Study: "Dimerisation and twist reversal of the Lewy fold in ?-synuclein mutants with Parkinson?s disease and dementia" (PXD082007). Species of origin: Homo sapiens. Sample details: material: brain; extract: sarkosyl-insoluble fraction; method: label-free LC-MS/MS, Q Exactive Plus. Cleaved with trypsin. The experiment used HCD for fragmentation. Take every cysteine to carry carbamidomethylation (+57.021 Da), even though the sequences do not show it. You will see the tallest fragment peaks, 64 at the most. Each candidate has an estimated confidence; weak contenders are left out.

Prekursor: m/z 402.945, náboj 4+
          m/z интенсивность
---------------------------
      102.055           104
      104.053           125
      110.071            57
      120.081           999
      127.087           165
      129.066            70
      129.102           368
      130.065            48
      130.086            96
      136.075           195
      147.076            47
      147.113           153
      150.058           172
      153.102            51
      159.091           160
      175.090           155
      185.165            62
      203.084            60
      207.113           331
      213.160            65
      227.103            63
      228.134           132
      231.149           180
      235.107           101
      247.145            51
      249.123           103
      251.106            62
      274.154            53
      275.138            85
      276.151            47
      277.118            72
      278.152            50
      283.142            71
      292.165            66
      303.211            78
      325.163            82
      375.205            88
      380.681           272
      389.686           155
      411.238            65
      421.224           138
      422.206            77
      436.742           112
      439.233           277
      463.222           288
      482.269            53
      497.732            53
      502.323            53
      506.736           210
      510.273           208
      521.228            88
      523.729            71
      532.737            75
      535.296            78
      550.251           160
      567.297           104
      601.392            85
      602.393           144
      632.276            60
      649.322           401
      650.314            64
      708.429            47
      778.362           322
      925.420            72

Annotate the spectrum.
147.113: y1 +K, 303.211: y2 +R, 649.322: y4 +WC, 325.163: y4^2+, 778.362: y5 +E, 389.686: y5^2+, 925.420: y6 +F, 463.222: y6^2+, 506.736: y7^2+ +S, 550.251: y8^2+ +S, 292.165: b2 +KY, 439.233: b3 +F, 510.273: b4 +A, 129.102: y1-H2O, 130.086: y1-NH3, 380.681: y5-H2O^2+, 497.732: y7-H2O^2+, 274.154: b2-H2O, 275.138: b2-NH3, 421.224: b3-H2O, 422.206: b3-NH3, 411.238: a3, 207.113: internal SF-CO, 235.107: internal SF, 249.123: internal FE-CO, 277.118: internal FE, 102.055: imm(E), 120.081: imm(F), 136.075: imm(Y), 159.091: imm(W)

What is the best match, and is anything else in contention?
KYFASSFEWCRK
Confidence: 99%

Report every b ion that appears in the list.
b2, b3 and b4.

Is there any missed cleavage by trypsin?
Number missed: 2, directly after K1 and R11.

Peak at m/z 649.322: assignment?
The ion observed at m/z 649.322 is y4. It represents the last 4 residues (WCRK), charge 1+.